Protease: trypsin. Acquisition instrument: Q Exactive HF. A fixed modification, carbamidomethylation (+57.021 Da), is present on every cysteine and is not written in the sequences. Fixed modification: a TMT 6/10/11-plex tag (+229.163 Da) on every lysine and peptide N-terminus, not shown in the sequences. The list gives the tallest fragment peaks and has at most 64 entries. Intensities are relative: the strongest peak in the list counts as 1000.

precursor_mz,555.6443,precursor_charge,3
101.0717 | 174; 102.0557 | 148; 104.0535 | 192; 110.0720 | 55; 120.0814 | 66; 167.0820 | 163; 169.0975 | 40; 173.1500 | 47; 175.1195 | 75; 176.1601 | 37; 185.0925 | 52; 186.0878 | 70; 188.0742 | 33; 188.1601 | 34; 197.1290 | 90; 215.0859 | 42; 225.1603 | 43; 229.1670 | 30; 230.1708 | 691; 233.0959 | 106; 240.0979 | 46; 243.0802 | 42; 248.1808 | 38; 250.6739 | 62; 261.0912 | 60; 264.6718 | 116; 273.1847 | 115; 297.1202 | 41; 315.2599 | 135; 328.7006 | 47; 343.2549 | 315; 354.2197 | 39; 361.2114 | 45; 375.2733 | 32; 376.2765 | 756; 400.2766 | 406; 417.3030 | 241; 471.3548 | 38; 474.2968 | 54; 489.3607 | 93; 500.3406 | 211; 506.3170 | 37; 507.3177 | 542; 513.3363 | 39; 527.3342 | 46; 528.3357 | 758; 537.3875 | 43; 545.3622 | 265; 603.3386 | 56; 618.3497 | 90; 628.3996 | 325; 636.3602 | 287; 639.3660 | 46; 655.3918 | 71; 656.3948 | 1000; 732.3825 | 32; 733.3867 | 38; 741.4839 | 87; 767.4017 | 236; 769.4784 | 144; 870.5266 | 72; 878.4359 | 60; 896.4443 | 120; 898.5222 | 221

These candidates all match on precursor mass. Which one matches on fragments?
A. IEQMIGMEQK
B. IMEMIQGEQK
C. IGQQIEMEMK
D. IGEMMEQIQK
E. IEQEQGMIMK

C, sequence IGQQIEMEMK. b and y ions matched to peaks: 2 for A, 4 for B, 11 for C, 3 for D and 3 for E.

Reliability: very strong
Fragment assignments: y1 = 376.28 | y2 = 507.32 | y3 = 636.36 | y4 = 767.40 | y5 = 896.44 | b1 = 343.25 | b2 = 400.28 | b3 = 528.34 | b4 = 656.39 | b5 = 769.48 | b6 = 898.52 | y3-H2O = 618.35 | y5-H2O = 878.44 | b4-NH3 = 639.37 | a1 = 315.26 | a3 = 500.34 | a4 = 628.40 | a5 = 741.48 | a6 = 870.53 | internal-GQ = 186.09 | internal-EM-CO = 233.10 | internal-EM-H2O = 243.08 | internal-EM = 261.09 | immonium Q = 101.07 | immonium E = 102.06 | immonium M = 104.05 | intact tag = 230.17